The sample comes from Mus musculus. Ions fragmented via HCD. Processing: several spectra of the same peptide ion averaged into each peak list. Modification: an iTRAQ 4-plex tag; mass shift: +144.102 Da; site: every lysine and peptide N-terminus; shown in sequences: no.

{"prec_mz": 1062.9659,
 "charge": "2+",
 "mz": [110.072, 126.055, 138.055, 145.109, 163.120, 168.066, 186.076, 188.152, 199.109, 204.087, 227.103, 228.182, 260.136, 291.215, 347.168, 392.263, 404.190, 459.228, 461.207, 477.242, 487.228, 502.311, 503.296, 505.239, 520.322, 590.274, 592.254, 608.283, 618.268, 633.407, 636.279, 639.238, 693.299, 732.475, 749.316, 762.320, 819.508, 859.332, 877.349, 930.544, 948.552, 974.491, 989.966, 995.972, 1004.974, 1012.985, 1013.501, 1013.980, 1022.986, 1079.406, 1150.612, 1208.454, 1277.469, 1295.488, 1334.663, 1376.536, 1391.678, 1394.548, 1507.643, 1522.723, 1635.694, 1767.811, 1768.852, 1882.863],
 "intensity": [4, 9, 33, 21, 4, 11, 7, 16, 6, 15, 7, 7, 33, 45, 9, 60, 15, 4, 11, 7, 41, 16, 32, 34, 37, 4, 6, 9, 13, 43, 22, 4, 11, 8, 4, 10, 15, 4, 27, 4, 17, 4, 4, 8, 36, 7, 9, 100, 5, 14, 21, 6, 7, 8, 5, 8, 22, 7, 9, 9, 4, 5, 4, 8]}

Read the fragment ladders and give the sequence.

The precursor ion (m/z 1062.9659, charge 2+) has a neutral mass of 2123.917 Da.

We read the y series from the C-terminus, starting from water plus a proton (19.018):
y1 291.215: +272.197 = K(+144.10)
y2 392.263: +101.048 = T
y3 520.322: +128.059 = Q
y4 633.407: +113.085 = L/I
y5 732.475: +99.068 = V
y6 819.508: +87.033 = S
y7 948.552: +129.044 = E
y9 1150.612: +202.060 = possibly A + M, or C + V, or D + S (order not shown)
Whole peptide (MH+) minus the last y ion: 974.31 = residues left unassigned

From a start of one proton (1.007), the b ions read from the N-terminal end:
b1 260.136: +259.129 = D with the terminal +144.10
b2 347.168: +87.032 = S
b3 404.190: +57.022 = G
b4 505.239: +101.049 = T
b5 636.279: +131.040 = M
b6 693.299: +57.020 = G

Given the precursor mass, the b ion at 693.299 and the y ion at 1150.612 break bonds that are 282.02 apart: residues left unassigned

These singly charged ions give only part of the sequence: DSGTMG[282.02 Da][202.060 Da]ESVLQTK. L stands for leucine or isoleucine, which have the same mass.

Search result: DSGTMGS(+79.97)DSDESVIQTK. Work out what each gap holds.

282.02: S(+79.97)D, 282.025 by calculation
202.060: SD, 202.059 by calculation
Total: 2123.917 Da calculated, 2123.917 Da from the precursor.

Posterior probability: 98%
Peak assignments: 145.109: intact tag | 260.136: b(1) | 291.215: y(1) | 347.168: b(2) | 392.263: y(2) | 404.190: b(3) | 477.242: a(4) | 487.228: b(4)-H2O | 502.311: y(3)-H2O | 503.296: y(3)-NH3 | 505.239: b(4) | 520.322: y(3) | 608.283: a(5) | 618.268: b(5)-H2O | 633.407: y(4) | 636.279: b(5) | 693.299: b(6) | 732.475: y(5) | 762.320: b(7)-H3PO4 | 819.508: y(6) | 877.349: b(8)-H3PO4 | 930.544: y(7)-H2O | 948.552: y(7) | 1013.980: p-H3PO4++ | 1079.406: b(10)-H3PO4 | 1150.612: y(9) | 1208.454: b(11)-H3PO4 | 1295.488: b(12)-H3PO4 | 1334.663: y(11)-H3PO4 | 1391.678: y(12)-H3PO4 | 1394.548: b(13)-H3PO4 | 1507.643: b(14)-H3PO4 | 1522.723: y(13)-H3PO4 | 1635.694: b(15)-H3PO4 | 1767.811: y(16)-H3PO4